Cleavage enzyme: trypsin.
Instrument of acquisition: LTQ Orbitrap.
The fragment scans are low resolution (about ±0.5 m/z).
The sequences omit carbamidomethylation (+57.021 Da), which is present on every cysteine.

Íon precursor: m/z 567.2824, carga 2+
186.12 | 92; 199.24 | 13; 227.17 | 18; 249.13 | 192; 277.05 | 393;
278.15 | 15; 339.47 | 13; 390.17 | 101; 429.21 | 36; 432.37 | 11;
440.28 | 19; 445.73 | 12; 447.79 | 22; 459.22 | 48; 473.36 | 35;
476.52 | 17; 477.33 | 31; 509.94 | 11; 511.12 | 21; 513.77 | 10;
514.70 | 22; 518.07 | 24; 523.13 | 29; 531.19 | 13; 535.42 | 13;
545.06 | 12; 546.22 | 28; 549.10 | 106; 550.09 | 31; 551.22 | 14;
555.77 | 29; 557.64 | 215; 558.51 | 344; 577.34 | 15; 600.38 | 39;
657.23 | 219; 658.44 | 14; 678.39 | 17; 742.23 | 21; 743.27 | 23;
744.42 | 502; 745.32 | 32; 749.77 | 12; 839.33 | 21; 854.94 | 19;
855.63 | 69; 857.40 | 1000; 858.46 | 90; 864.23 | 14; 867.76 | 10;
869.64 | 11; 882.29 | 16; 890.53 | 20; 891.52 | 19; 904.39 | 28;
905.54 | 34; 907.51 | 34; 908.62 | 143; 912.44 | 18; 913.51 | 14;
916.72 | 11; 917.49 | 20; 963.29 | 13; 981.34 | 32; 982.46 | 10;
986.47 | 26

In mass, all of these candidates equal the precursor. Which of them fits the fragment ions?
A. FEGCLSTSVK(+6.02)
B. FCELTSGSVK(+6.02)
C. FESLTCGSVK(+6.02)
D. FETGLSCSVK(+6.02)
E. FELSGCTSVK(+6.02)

FELSGCTSVK(+6.02), choice E. b and y ions matched: 8 for A, 5 for B, 10 for C, 7 for D and 13 for E.

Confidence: secure, 99%
Peak assignments:
y5	600.38
y6	657.23
y7	744.42
y8	857.40
y8++	429.21
y9	986.47
b2	277.05
b3	390.17
b4	477.33
b9	981.34
y8-H2O	839.33
b4-H2O	459.22
a2	249.13
precursor-H2O++	558.51
y7 iso1	745.32
y8 iso1	858.46
b9 iso1	982.46